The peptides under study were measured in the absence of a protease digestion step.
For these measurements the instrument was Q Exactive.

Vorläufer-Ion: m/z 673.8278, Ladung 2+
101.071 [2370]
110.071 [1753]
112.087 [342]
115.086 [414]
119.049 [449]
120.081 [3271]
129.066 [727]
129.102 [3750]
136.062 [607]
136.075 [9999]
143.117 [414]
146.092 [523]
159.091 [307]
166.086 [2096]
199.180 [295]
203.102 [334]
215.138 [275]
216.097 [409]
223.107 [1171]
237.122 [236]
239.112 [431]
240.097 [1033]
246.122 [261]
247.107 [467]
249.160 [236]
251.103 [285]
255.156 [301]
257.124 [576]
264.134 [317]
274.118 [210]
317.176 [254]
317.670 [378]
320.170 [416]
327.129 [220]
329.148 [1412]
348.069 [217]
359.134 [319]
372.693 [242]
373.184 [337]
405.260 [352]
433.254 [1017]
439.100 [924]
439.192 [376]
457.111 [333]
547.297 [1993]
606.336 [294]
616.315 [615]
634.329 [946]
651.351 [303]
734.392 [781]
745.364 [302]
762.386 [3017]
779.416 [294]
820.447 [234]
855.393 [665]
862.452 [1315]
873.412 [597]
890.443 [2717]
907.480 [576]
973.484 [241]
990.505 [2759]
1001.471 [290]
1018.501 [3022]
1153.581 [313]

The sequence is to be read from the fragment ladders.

Precursor: m/z 673.8278; charge: 2+; neutral mass: 1345.641 Da.

b-ion ladder, read starting at the N-terminus, from a single proton (1.007):
b2 320.170: +319.163 = a gap that fits R + Y (order open)
b3 433.254: +113.084 = L/I
b4 547.297: +114.043 = N
b5 634.329: +87.032 = S
b6 762.386: +128.057 = Q
b7 890.443: +128.057 = Q
b8 1018.501: +128.058 = Q
Mass difference, last b ion to MH+ minus H2O: 310.14 = a gap that fits F + Y (order open)

The steps fix [319.163]LNSQQQ[310.14], where a mass stands for residues that they leave open. Mass does not tell L from I, so L stands for either.

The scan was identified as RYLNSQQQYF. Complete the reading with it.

The gap of 319.163 is RY, calculated 319.164.
The gap of 310.14 is YF, calculated 310.132.
Its calculated mass is 1345.641 Da, and the precursor gives 1345.641.

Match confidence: confident, 99%
Interpreted peaks:
m/z 101.071: Imm-Q
m/z 112.087: Imm-R-NH3
m/z 120.081: Imm-F
m/z 136.075: Imm-Y
m/z 166.086: y1
m/z 216.097: internal SQ
m/z 257.124: internal QQ
m/z 317.670: b5++
m/z 320.170: b2
m/z 329.148: y2
m/z 372.693: b6-H2O++
m/z 373.184: b6-NH3++
m/z 405.260: a3
m/z 433.254: b3
m/z 547.297: b4
m/z 606.336: a5
m/z 616.315: b5-H2O
m/z 634.329: b5
m/z 734.392: a6
m/z 745.364: b6-NH3
m/z 762.386: b6
m/z 862.452: a7
m/z 873.412: b7-NH3
m/z 890.443: b7
m/z 990.505: a8
m/z 1001.471: b8-NH3
m/z 1018.501: b8